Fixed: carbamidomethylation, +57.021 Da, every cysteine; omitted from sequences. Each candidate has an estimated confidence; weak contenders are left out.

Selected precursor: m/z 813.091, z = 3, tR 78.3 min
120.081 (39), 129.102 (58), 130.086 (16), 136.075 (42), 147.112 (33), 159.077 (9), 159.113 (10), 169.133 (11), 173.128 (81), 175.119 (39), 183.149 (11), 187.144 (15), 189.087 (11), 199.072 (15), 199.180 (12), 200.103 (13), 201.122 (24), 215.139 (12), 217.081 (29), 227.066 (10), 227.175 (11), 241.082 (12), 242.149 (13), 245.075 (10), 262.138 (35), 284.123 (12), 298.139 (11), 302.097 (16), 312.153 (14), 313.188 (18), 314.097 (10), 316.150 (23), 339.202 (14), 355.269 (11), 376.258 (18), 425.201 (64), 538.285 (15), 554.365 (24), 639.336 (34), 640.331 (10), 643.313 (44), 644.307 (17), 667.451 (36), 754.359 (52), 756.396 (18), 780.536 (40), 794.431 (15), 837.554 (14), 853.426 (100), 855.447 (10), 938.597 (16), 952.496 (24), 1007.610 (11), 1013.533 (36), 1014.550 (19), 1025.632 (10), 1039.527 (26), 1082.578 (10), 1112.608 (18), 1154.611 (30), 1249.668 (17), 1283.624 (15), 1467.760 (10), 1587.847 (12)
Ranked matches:
1. KLLAQLLGTSEEDSVVDTIYDK (almost certain)
PTMs: none
Chemical formula: C107H177N25O39
Calculated monoisotopic mass: 2436.2636 Da
Share of listed intensity explained: 60%
Protein: MYG1 exonuclease (Myg1, Q9JK81)
Residues: 141-162
Taxon: Mus musculus
Precursor neutral mass: 2436.251 Da
What each peak is:
147.112  y1
262.138  y2
425.201  y3
538.285  y4
639.336  y5
754.359  y6
853.426  y7
952.496  y8
1039.527  y9
355.269  b3
554.365  b5
667.451  b6
780.536  b7
837.554  b8
938.597  b9
1025.632  b10
129.102  y1-H2O
130.086  y1-NH3
169.133  b3-H2O++
1467.760  b14-H2O
159.077  int. GT
187.144  int. TI-CO
189.087  int. TS
199.072  int. SE-H2O
199.180  int. LL-CO
200.103  int. AQ
215.139  int. TI
217.081  int. SE
227.066  int. ED-H2O
227.175  int. LL
242.149  int. QL
245.075  int. ED
298.139  int. VDT-H2O
313.188  int. LAQ
316.150  int. VDT
136.075  imm Y

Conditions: Organism(s): Mus musculus. Sample conditions: material: male germ cells; fraction: fraction 3. The enzyme used for digestion was trypsin. Instrument: Q Exactive HF (fragmentation by HCD).